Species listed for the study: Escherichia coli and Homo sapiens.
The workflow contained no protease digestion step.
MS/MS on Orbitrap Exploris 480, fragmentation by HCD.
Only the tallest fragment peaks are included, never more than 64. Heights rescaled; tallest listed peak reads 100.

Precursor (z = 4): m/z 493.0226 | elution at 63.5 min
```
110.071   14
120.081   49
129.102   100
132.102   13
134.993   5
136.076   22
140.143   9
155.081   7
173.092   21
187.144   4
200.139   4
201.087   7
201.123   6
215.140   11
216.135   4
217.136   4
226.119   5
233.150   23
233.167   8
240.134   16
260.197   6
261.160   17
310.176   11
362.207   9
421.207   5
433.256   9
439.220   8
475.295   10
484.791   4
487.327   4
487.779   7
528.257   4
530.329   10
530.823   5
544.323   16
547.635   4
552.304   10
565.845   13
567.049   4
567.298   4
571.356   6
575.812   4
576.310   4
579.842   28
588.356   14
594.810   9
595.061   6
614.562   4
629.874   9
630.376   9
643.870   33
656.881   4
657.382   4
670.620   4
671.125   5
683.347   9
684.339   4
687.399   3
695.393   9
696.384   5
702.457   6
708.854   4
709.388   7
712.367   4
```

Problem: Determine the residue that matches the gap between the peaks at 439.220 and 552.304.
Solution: The gap equals 113.084 and corresponds to leucine or isoleucine (L/I), which has a residue mass of 113.084.

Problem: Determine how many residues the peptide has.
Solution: The peptide has 16 residues.

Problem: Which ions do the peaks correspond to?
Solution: y2 at 310.176; y3 at 439.220; y4 at 552.304; y5 at 683.347; y12++ at 712.367; b3 at 433.256; b8++ at 487.779; b9++ at 544.323; b10++ at 579.842; b11++ at 643.870; b12++ at 709.388; y3-H2O at 421.207; immonium Y at 136.076

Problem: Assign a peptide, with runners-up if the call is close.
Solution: RYILTNRGIAQMLEKY
Confidence: near certain

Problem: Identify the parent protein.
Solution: Casein kinase II subunit beta (CSNK2B, P67870, Homo sapiens), residues 86 to 101.

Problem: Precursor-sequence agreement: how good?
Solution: The m/z calculates to 493.0227, so the error is -0.1 ppm.

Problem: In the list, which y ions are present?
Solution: y2, y3, y4, y5 and y12.

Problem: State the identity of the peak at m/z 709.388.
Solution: mz=709.388; ion=b12++; description=the first 12 residues (RYILTNRGIAQM), charge 2+